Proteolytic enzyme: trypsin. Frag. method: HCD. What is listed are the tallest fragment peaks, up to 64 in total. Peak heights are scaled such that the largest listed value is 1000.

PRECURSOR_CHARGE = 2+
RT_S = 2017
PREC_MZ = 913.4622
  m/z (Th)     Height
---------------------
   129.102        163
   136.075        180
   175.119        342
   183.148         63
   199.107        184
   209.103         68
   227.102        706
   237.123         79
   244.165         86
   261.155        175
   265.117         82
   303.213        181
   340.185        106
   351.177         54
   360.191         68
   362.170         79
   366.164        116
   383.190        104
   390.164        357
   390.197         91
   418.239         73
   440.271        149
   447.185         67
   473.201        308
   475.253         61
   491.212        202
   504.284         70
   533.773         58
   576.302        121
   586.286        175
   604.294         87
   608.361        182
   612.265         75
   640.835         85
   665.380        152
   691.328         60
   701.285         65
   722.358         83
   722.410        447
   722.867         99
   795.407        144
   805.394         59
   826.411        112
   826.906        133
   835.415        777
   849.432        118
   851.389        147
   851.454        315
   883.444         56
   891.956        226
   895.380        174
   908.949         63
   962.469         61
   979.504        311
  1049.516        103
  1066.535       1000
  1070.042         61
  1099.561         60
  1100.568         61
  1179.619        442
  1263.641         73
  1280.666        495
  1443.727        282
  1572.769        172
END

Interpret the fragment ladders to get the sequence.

A precursor at m/z 913.4622 with charge 2+ means a neutral mass of 1824.910 Da.

Series: y; read from: C-terminus; start: water plus a proton (19.018):
y1 175.119: +156.101 = R
y2 303.213: +128.094 = K
y3 440.271: +137.058 = H
y5 608.361: +168.090 = a gap (could be A + P, in either order)
y6 665.380: +57.019 = G
y7 722.410: +57.030 = G
y9 979.504: +257.094 = a gap (could be C(+57.02) + P, or E + Q, in either order)
y10 1066.535: +87.031 = S
y11 1179.619: +113.084 = L/I
y12 1280.666: +101.047 = T
y13 1443.727: +163.061 = Y
y14 1572.769: +129.042 = E
The gap from the last y ion to the whole peptide (MH+) is 253.15, which corresponds to a gap (could be P + R, in either order)

Together the steps give <253.15>EYTLS<257.094>GG<168.090>HKR, with each open stretch written as its mass. Any L could be I.

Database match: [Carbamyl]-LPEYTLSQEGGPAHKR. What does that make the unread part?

[Carbamyl]-LP accounts for the 253.15 gap (calc. 253.143).
QE accounts for the 257.094 gap (calc. 257.101).
PA accounts for the 168.090 gap (calc. 168.090).
Calculated mass 1824.912 Da; observed 1824.910 Da.

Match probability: 0.99
Peaks accounted for: [(129.102, "a1"), (136.075, "Imm-Y"), (175.119, "y1"), (199.107, "internal-PE-28"), (209.103, "internal-AH"), (227.102, "internal-PE"), (237.123, "internal-YT-28"), (265.117, "internal-YT"), (303.213, "y2"), (383.190, "b3"), (390.164, "internal-PEY"), (440.271, "y3"), (491.212, "internal-PEYT"), (533.773, "y10^2"), (604.294, "internal-PEYTL"), (608.361, "y5"), (640.835, "y12^2"), (665.380, "y6"), (691.328, "internal-PEYTLS"), (722.410, "y7"), (826.411, "b15^2"), (826.906, "y15-17^2"), (835.415, "y15^2"), (962.469, "y9-17"), (979.504, "y9"), (1049.516, "y10-17"), (1066.535, "y10"), (1179.619, "y11"), (1263.641, "y12-17"), (1280.666, "y12"), (1443.727, "y13"), (1572.769, "y14")]